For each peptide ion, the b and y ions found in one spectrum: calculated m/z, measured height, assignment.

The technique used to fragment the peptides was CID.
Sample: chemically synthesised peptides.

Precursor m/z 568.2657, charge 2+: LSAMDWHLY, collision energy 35
182.081	3	y1+
201.123	22	b2+
272.160	12	b3+
295.165	8	y2+
367.169	1	y5++
403.201	9	b4+
421.187	2	b7++
432.224	22	y3+
468.208	18	y7++
477.729	14	b8++
511.724	8	y8++
518.228	38	b5+
618.303	55	y4+
704.307	6	b6+
733.330	65	y5+
841.366	12	b7+
864.371	48	y6+
935.408	100	y7+
954.450	9	b8+
1022.440	25	y8+

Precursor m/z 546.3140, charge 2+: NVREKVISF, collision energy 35
166.086	11	y1+
214.119	6	b2+
253.118	62	y2+
297.186	1	y5++
314.182	1	b5++
361.708	5	y6++
363.716	13	b6++
366.202	12	y3+
370.220	9	b3+
420.259	83	b7++
439.758	2	y7++
463.775	34	b8++
465.271	5	y4+
489.293	6	y8++
499.262	10	b4+
593.366	7	y5+
627.357	38	b5+
722.408	8	y6+
726.426	70	b6+
839.510	100	b7+
878.509	8	y7+
926.542	3	b8+
977.578	1	y8+

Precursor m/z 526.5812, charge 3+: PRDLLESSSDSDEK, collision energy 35
185.098	1	b3++
239.611	1	y4++
254.161	4	b2+
276.155	23	y2+
297.124	5	y5++
298.182	24	b5++
340.640	12	y6++
362.703	100	b6++
369.188	4	b3+
384.156	22	y7++
391.182	7	y3+
406.219	63	b7++
427.672	47	y8++
449.735	48	b8++
478.214	21	y4+
482.272	28	b4+
492.194	19	y9++
493.251	24	b9++
548.736	2	y10++
550.765	25	b10++
593.241	55	y5+
594.281	20	b11++
595.356	54	b5+
605.278	4	y11++
651.794	51	b12++
680.273	98	y6+
716.315	18	b13++
724.399	73	b6+
740.842	2	y13++
767.305	45	y7+
811.431	15	b7+
854.337	52	y8+
898.463	6	b8+
983.380	8	y9+
985.495	1	b9+

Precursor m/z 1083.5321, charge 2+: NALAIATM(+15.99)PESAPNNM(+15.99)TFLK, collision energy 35
299.171	1	b3+
370.208	3	b4+
407.265	1	y3+
483.293	4	b5+
508.313	2	y4+
554.330	2	b6+
634.303	1	y11++
655.348	4	y5+
655.377	4	b7+
682.829	1	y12++
756.347	2	y13++
769.391	2	y6+
802.413	16	b8+
806.871	1	y14++
842.389	2	y15++
883.434	1	y7+
898.932	6	y16++
934.450	5	y17++
980.487	60	y8+
990.992	4	y18++
1026.511	1	y19++
1028.508	3	b10+
1051.524	34	y9+
1115.540	3	b11+
1138.556	9	y10+
1186.577	17	b12+
1267.599	2	y11+
1283.630	1	b13+
1364.651	100	y12+
1397.673	1	b14+
1511.687	13	y13+
1511.716	13	b15+
1612.734	13	y14+
1658.751	2	b16+
1683.772	13	y15+
1759.799	2	b17+
1796.856	2	y16+
1867.893	1	y17+
1906.867	2	b18+

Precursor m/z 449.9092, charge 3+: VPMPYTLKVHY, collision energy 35
160.074	1	y2++
182.081	15	y1+
197.128	7	b2+
209.608	1	y3++
273.655	1	y4++
319.140	2	y2+
328.169	2	b3+
330.197	1	y5++
380.721	1	y6++
425.222	1	b4+
462.253	1	y7++
510.779	36	y8++
515.294	1	b9++
546.303	26	y4+
576.299	88	y9++
583.823	24	b10++
588.285	1	b5+
624.826	100	y10++
659.388	1	y5+
689.333	1	b6+
760.435	1	y6+
802.417	1	b7+
923.499	1	y7+
930.512	1	b8+
1020.551	6	y8+
1029.580	1	b9+

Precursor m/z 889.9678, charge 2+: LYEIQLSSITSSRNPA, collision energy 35
277.155	5	b2+
301.151	6	y3+
406.197	16	b3+
423.227	1	y8++
457.252	25	y4+
510.259	1	y10++
519.281	9	b4+
544.284	36	y5+
566.801	1	y11++
631.316	47	y6+
647.340	14	b5+
687.373	4	y13++
732.363	100	y7+
739.896	5	b13++
751.894	4	y14++
760.424	30	b6+
796.918	39	b14++
833.426	6	y15++
845.444	39	b15++
845.448	39	y8+
847.456	18	b7+
932.480	47	y9+
934.488	9	b8+
1019.512	77	y10+
1047.572	18	b9+
1132.596	38	y11+
1148.620	16	b10+
1235.652	4	b11+
1260.654	28	y12+
1322.684	8	b12+
1373.738	10	y13+
1478.785	26	b13+
1502.781	3	y14+
1592.828	45	b14+
1665.844	1	y15+